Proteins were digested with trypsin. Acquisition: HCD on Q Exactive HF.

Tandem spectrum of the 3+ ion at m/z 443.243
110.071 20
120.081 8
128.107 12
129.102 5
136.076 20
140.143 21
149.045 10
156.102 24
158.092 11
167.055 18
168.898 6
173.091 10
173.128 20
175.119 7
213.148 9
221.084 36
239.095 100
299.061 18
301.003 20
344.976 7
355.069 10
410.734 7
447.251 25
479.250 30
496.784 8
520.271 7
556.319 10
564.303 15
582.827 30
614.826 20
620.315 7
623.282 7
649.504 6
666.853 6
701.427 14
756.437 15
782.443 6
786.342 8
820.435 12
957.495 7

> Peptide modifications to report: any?
Yes. The peptide carries the following: lactylation on K6 and oxidation on M10.

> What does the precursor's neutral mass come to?
Taking the proton mass 1.00728 off the m/z and then multiplying by 3 gives 1326.707 Da.

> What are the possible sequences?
{"VTAVHK[Lactyl]ANIM[Oxidation]R": "90%"}

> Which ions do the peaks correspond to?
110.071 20 H immonium
120.081 8 n/a
128.107 12 n/a
129.102 5 n/a
136.076 20 n/a
140.143 21 n/a
149.045 10 n/a
156.102 24 n/a
158.092 11 y1-NH3
167.055 18 n/a
168.898 6 n/a
173.091 10 n/a
173.128 20 a2
175.119 7 y1
213.148 9 n/a
221.084 36 n/a
239.095 100 n/a
299.061 18 n/a
301.003 20 n/a
344.976 7 n/a
355.069 10 n/a
410.734 7 n/a
447.251 25 b8^2
479.250 30 y7^2
496.784 8 n/a
520.271 7 y8-NH3^2
556.319 10 y5-CH4SO
564.303 15 y9^2
582.827 30 y10-CH4SO^2
614.826 20 y10^2
620.315 7 y5
623.282 7 n/a
649.504 6 n/a
666.853 6 n/a
701.427 14 n/a
756.437 15 y6-CH4SO
782.443 6 n/a
786.342 8 n/a
820.435 12 y6
957.495 7 y7

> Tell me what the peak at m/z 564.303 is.
The signal at m/z 564.303 corresponds to y9^2, namely the last 9 residues (AVHKANIMR), charge 2+.

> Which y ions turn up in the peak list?
y1, y5, y6, y7, y9 and y10.

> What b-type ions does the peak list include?
b8.

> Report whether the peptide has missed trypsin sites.
None present.